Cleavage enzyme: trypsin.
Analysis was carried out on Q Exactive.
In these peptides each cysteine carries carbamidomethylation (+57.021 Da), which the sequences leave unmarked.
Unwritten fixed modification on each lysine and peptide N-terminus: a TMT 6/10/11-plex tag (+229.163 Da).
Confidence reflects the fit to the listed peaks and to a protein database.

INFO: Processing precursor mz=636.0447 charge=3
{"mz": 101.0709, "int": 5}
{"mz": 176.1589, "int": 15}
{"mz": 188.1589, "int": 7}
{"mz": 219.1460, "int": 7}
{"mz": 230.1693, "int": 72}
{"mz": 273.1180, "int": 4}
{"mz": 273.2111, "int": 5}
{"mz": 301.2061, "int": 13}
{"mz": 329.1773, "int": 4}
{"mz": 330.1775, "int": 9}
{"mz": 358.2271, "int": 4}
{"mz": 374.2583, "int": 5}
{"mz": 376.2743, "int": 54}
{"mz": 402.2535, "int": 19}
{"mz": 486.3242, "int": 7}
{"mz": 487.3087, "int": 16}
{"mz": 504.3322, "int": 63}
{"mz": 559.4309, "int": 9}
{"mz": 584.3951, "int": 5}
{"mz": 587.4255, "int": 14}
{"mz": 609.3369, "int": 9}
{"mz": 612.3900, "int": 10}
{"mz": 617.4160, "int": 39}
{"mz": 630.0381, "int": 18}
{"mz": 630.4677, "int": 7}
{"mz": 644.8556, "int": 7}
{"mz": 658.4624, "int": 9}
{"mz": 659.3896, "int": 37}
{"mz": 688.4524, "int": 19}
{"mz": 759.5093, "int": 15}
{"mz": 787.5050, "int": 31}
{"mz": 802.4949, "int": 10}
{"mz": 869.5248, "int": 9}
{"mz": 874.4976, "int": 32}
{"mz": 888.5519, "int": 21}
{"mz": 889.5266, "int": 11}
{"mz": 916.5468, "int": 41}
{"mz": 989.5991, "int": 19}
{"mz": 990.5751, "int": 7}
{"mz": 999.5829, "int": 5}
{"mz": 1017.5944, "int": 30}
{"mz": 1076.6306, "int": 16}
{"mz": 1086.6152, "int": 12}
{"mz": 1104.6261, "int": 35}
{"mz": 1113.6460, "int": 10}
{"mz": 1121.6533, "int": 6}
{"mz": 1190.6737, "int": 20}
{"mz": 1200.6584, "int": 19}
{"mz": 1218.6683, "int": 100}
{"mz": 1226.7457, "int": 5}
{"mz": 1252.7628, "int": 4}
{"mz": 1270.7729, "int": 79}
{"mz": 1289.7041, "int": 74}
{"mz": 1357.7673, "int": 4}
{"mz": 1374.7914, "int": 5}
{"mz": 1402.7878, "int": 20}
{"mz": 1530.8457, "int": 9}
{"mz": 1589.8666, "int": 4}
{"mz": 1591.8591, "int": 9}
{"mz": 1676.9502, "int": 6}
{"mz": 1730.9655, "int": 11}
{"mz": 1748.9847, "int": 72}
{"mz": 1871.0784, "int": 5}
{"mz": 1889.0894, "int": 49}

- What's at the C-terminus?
  The residue is lysine (K).

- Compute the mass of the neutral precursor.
  Result 1905.112 Da; calc: (m/z − 1.00728) × 3.

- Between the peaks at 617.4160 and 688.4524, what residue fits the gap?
  The gap amounts to 71.0364; the matching residue is alanine (A) at residue mass 71.0371.

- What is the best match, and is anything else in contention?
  {"KAEETSNALQK": "99%"}

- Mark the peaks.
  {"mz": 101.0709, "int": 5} [Q immonium]
{"mz": 176.1589, "int": 15} [unassigned]
{"mz": 188.1589, "int": 7} [unassigned]
{"mz": 219.1460, "int": 7} [unassigned]
{"mz": 230.1693, "int": 72} [whole tag]
{"mz": 273.1180, "int": 4} [int. SNA]
{"mz": 273.2111, "int": 5} [unassigned]
{"mz": 301.2061, "int": 13} [unassigned]
{"mz": 329.1773, "int": 4} [unassigned]
{"mz": 330.1775, "int": 9} [unassigned]
{"mz": 358.2271, "int": 4} [unassigned]
{"mz": 374.2583, "int": 5} [unassigned]
{"mz": 376.2743, "int": 54} [y1]
{"mz": 402.2535, "int": 19} [unassigned]
{"mz": 486.3242, "int": 7} [y2-H2O]
{"mz": 487.3087, "int": 16} [y2-NH3]
{"mz": 504.3322, "int": 63} [y2]
{"mz": 559.4309, "int": 9} [a1]
{"mz": 584.3951, "int": 5} [unassigned]
{"mz": 587.4255, "int": 14} [b1]
{"mz": 609.3369, "int": 9} [unassigned]
{"mz": 612.3900, "int": 10} [unassigned]
{"mz": 617.4160, "int": 39} [y3]
{"mz": 630.0381, "int": 18} [p-H2O+++]
{"mz": 630.4677, "int": 7} [a2]
{"mz": 644.8556, "int": 7} [unassigned]
{"mz": 658.4624, "int": 9} [b2]
{"mz": 659.3896, "int": 37} [unassigned]
{"mz": 688.4524, "int": 19} [y4]
{"mz": 759.5093, "int": 15} [a3]
{"mz": 787.5050, "int": 31} [b3]
{"mz": 802.4949, "int": 10} [y5]
{"mz": 869.5248, "int": 9} [unassigned]
{"mz": 874.4976, "int": 32} [unassigned]
{"mz": 888.5519, "int": 21} [a4]
{"mz": 889.5266, "int": 11} [y6]
{"mz": 916.5468, "int": 41} [b4]
{"mz": 989.5991, "int": 19} [a5]
{"mz": 990.5751, "int": 7} [y7]
{"mz": 999.5829, "int": 5} [b5-H2O]
{"mz": 1017.5944, "int": 30} [b5]
{"mz": 1076.6306, "int": 16} [a6]
{"mz": 1086.6152, "int": 12} [b6-H2O]
{"mz": 1104.6261, "int": 35} [b6]
{"mz": 1113.6460, "int": 10} [unassigned]
{"mz": 1121.6533, "int": 6} [unassigned]
{"mz": 1190.6737, "int": 20} [a7]
{"mz": 1200.6584, "int": 19} [b7-H2O]
{"mz": 1218.6683, "int": 100} [b7]
{"mz": 1226.7457, "int": 5} [unassigned]
{"mz": 1252.7628, "int": 4} [unassigned]
{"mz": 1270.7729, "int": 79} [unassigned]
{"mz": 1289.7041, "int": 74} [b8]
{"mz": 1357.7673, "int": 4} [unassigned]
{"mz": 1374.7914, "int": 5} [a9]
{"mz": 1402.7878, "int": 20} [b9]
{"mz": 1530.8457, "int": 9} [b10]
{"mz": 1589.8666, "int": 4} [unassigned]
{"mz": 1591.8591, "int": 9} [unassigned]
{"mz": 1676.9502, "int": 6} [unassigned]
{"mz": 1730.9655, "int": 11} [unassigned]
{"mz": 1748.9847, "int": 72} [unassigned]
{"mz": 1871.0784, "int": 5} [unassigned]
{"mz": 1889.0894, "int": 49} [unassigned]

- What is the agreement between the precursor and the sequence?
  The expected m/z is 636.0453, making the error -0.9 ppm.

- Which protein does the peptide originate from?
  Uncharacterized protein (NEMVEDRAFT_v1g233305, A7SK16), residues 256 to 266.

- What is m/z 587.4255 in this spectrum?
  The peak at m/z 587.4255 is the ion b1, which here means the first residue (K), charge 1+.